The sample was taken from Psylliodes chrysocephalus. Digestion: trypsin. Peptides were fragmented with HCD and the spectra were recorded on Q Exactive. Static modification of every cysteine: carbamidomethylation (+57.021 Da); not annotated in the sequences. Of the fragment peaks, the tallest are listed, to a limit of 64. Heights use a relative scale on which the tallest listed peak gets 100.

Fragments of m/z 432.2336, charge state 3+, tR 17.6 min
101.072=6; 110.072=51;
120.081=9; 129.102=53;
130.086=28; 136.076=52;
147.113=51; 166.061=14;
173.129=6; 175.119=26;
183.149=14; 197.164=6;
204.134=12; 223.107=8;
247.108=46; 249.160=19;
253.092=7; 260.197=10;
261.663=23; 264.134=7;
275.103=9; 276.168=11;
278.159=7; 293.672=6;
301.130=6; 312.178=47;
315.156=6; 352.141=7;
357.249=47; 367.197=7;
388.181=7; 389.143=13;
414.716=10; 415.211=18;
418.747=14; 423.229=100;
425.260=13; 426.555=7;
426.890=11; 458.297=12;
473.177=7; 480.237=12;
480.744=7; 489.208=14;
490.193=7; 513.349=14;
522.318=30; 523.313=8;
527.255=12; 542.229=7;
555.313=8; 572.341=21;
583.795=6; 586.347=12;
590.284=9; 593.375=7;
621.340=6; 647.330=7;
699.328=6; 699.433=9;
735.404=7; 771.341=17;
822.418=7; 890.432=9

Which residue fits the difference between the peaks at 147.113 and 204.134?
The interval measures 57.021 and matches glycine (G), residue mass 57.021.

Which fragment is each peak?
y1-H2O	129.102
imm(Y)	136.076
y1	147.113
imm(H)	110.072
y1-NH3	130.086
y9^2	527.255
y2	204.134
parent-NH3^3 M+1	426.890
y8	890.432
y3	367.197
parent-NH3^3	426.555
y10^2	583.795

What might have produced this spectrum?
KLYSGHELYGK
Certainty: probable, 90%
Alternatives: none close

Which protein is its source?
D-3-phosphoglycerate dehydrogenase (PSYICH_LOCUS5887, A0A9P0CTQ6), residues 133 to 143.

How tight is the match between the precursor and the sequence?
The calculated value is m/z 432.2312, and the resulting error is +5.6 ppm.

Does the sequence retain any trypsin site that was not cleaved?
Yes, 1: after K1.